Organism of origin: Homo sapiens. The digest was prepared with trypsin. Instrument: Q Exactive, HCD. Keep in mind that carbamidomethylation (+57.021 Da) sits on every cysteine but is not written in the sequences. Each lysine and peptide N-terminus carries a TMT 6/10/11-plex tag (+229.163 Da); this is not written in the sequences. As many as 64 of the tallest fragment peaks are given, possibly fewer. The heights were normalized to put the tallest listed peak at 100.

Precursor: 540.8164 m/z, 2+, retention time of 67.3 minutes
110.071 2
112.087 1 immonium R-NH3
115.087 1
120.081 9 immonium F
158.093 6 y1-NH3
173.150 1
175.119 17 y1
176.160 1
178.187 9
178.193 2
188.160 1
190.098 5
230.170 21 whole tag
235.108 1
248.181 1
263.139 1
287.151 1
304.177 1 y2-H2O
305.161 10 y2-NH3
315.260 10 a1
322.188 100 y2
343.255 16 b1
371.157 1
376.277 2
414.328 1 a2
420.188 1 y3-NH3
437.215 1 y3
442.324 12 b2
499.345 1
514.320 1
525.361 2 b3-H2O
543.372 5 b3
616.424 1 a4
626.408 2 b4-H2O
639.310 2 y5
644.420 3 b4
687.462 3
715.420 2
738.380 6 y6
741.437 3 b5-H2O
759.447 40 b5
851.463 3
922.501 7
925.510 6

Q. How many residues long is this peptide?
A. 7 residues long.

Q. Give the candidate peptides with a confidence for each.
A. IVTTDFR (99%)

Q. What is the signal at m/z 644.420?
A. m/z 644.420 is identified as b4, representing the first 4 residues (IVTT), charge 1+.

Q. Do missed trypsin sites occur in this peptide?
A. No site was missed.